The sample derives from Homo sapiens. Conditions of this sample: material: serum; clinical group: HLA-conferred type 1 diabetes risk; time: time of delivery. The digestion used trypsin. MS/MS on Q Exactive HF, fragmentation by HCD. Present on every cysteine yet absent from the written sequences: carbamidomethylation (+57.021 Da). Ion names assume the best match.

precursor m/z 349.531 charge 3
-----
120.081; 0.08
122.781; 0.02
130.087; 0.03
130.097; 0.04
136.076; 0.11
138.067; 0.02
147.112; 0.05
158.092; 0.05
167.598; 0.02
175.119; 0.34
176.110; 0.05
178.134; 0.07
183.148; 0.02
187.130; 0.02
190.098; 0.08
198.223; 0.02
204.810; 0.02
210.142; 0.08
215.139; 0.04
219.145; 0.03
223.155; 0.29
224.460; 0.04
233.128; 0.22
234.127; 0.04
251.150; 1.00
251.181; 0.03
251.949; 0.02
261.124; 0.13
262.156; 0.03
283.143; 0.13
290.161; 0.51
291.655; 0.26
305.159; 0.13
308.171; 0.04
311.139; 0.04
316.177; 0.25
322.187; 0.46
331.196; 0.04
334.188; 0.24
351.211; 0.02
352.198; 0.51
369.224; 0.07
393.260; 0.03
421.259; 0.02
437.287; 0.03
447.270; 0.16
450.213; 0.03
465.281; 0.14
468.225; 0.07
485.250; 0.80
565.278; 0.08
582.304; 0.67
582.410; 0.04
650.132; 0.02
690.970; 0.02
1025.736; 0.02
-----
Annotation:
immonium F 120.081
immonium Y 136.076
y1-NH3 158.092
b3-H2O++ 167.598
y1 175.119
int(LT) 215.139
a2 223.155
int(PY-CO) 233.128
b2 251.150
int(PY) 261.124
y4-NH3++ 283.143
y4++ 291.655
y2-NH3 305.159
int(YF) 311.139
y2 322.187
b3-H2O 334.188
b3 352.198
a4 437.287
b4-H2O 447.270
b4 465.281
y3-NH3 468.225
y3 485.250
y4-NH3 565.278
y4 582.304
Assignment: HLTIPYFR
Match probability: 99%
Close rivals: none found
Modifications: none
Formula: C51H75N13O11
Share of listed intensity explained: 77%
Cleavages seen: 6 of 7
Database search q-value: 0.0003
Protein: Alpha-1-antichymotrypsin (SERPINA3, P01011)
Measured neutral mass: 1045.571 Da